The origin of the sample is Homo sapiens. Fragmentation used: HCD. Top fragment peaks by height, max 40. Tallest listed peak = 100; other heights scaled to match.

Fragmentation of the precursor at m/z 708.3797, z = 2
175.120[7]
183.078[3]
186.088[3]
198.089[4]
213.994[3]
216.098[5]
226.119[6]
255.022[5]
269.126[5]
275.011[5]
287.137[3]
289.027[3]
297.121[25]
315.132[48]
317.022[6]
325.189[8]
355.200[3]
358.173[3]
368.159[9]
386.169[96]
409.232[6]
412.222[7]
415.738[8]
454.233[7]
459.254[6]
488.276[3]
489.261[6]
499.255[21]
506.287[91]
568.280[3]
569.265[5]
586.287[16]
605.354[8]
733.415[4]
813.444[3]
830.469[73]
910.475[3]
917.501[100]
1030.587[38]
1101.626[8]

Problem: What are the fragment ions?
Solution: y8 917.50, b4 386.17, y4 506.29, y7 830.47, b3 315.13, y9 1030.59, b3-H2O 297.12, b5 499.26, b6 586.29, b4-H2O 368.16, y7²⁺ 415.74, PQV internal 325.19, y10 1101.63, y5 605.35, SPQV internal 412.22, y1 175.12, y4-NH3 489.26, PQ internal 226.12, y3 409.23, y8²⁺ 459.25, b6-NH3 569.27, TN internal 216.10, y6 733.42, TN-H2O internal 198.09, b2-H2O 183.08, a3 287.14, y4-H2O 488.28, b6-H2O 568.28, a4 358.17, NA internal 186.09, b9 910.48, y7-NH3 813.44

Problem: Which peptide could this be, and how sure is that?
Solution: (ac)-GTNAISPQVPPHR
Match confidence: 99%
Not ruled out: none close

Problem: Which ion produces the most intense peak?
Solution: m/z 917.501 represents y8, namely the last 8 residues (SPQVPPHR), charge 1+.

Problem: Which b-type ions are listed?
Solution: b3, b4, b5, b6 and b9.

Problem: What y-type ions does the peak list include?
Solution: y1, y3, y4, y5, y6, y7, y8, y9 and y10.

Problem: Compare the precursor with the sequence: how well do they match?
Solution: The calculated value is m/z 708.3731, and the resulting error is +9.3 ppm.